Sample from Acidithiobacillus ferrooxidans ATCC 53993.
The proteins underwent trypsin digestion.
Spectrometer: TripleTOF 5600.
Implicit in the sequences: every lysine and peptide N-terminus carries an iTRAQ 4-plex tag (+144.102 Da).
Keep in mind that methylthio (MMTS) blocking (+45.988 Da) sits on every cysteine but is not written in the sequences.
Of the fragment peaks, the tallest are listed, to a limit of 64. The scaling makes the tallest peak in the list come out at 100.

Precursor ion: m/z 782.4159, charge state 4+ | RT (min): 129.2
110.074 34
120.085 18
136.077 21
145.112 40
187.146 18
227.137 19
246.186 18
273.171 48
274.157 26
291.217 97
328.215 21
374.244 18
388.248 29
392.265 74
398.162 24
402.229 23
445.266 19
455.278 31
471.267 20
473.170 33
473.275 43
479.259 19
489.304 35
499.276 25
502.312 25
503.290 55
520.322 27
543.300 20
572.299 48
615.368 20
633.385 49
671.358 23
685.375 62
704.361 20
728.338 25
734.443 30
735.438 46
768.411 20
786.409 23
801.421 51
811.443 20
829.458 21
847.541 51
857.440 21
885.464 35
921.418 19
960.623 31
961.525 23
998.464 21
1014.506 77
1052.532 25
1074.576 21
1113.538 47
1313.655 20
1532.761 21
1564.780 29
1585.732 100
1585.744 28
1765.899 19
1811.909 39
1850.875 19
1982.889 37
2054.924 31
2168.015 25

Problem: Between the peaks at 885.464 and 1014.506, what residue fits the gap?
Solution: The step is 129.042; glutamate (E) has residue mass 129.043 and matches it.

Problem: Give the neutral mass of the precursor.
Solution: 3125.634 Da, from (m/z − 1.00728) × 4.

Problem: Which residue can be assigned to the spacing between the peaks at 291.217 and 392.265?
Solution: Delta = 101.048; match: threonine (T) (residue mass 101.048).

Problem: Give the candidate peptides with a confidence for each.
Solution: QISPDTVEVHGYDPEGNAILITLQTK (confidence 99%)

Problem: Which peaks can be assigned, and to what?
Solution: y1 = 291.217, b8 = 1014.506, y2 = 392.265, b5 = 685.375, y3-NH3 = 503.290, y6 = 847.541, b1 = 273.171, b3 = 473.275, b17 = 1982.889, b7 = 885.464, immonium H = 110.074, y7 = 960.623, b3-H2O = 455.278, y5 = 734.443, b13 = 1585.744, y3 = 520.322, y3-H2O = 502.312, b6 = 786.409, immonium Y = 136.077, b6-H2O = 768.411, b16-H2O = 1850.875